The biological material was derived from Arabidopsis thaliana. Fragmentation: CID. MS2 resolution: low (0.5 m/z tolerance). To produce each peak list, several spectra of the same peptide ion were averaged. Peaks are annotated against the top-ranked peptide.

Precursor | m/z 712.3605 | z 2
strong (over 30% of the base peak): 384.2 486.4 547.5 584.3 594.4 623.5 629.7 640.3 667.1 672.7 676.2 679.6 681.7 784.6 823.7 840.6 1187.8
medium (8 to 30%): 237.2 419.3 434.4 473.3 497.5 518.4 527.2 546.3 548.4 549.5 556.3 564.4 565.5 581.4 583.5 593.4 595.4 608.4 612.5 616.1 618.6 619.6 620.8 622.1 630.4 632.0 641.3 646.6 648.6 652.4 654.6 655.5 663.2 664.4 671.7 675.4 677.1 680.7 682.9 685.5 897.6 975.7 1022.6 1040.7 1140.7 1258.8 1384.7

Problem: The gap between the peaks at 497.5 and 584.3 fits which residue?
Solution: That is a gap of 86.8, so it matches serine (S) (residue mass 87.0).

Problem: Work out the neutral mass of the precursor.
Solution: 1422.706 Da, found by subtracting 1.00728 from the m/z and multiplying the difference by 2.

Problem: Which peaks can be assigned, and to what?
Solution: 237.2 = y2 +AF | 384.2 = y3 +M[Oxidation] | 497.5 = y4 +I | 584.3 = y5 +S | 784.6 = y7 +AE | 897.6 = y8 +I | 1140.7 = y10 +NE | 527.2 = b5 | 640.3 = b6 +I | 840.6 = b8 +AE | 1040.7 = b10 +SI | 1187.8 = b11 +M[Oxidation] | 1258.8 = b12 +A | 1022.6 = b10-H2O | 641.3 = b6 iso1

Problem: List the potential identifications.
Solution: VAINEIAESIM[Oxidation]AF
Match confidence: 99%

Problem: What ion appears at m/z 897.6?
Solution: The signal at m/z 897.6 corresponds to y8, namely the last 8 residues (IAESIMAF), charge 1+.